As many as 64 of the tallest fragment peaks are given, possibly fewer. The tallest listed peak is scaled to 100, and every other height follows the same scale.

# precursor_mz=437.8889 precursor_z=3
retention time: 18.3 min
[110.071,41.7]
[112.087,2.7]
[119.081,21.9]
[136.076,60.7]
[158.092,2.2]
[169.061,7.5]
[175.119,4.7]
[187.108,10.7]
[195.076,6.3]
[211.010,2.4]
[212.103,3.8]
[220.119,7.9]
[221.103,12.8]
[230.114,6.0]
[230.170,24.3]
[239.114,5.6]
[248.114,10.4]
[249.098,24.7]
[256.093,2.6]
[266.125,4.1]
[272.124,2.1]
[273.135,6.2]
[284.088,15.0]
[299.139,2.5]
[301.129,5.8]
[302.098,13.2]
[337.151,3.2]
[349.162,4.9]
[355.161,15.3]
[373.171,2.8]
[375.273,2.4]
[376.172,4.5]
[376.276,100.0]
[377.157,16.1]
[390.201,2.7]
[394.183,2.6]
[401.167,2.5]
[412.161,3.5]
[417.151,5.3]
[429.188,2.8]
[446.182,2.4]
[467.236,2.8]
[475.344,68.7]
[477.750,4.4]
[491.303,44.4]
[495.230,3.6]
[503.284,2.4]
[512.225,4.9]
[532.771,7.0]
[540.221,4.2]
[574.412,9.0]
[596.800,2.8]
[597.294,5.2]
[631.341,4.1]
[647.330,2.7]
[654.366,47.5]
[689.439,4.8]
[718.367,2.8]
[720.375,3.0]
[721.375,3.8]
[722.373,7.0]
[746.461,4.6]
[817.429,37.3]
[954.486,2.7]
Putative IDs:
1. TQQHYYDK(+229.16) (confidence 0.99)
Mods: a TMT 6/10/11-plex tag on K8
Molecular formula: C56[13C]4H87N14[15N]O18
Matched intensity: 56%
Bond coverage: 6 of 7
Species: Mus musculus
Observed mass: 1310.645 Da
Fragment annotation:
376.276  y(1)
491.303  y(2)
654.366  y(3)
817.429  y(4)
954.486  y(5)
477.750  y(5)++
230.114  b(2)
495.230  b(4)
532.771  y(6)-H2O++
596.800  y(7)-H2O++
597.294  y(7)-NH3++
212.103  b(2)-H2O
239.114  b(4)-H2O++
467.236  a(4)
266.125  internal QH
273.135  internal HY-CO
301.129  internal HY
394.183  internal QQH
429.188  internal QHY
110.071  imm H
136.076  imm Y
230.170  cleaved tag

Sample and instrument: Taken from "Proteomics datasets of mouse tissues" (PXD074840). The sample is from Mus musculus. Tissue-resolved proteome and N-glycoproteome atlas of adult male and female C57BL/6N mice across many tissues. Each tissue was analysed as a TMT 11-plex set of five males and five females plus a pooled reference. Experimental condition: strain: C57BL/6N; sex: male and female mixed in TMT set. The protein sample was treated with trypsin for digestion. Mass spectrometer Orbitrap Exploris 240, fragmentation HCD.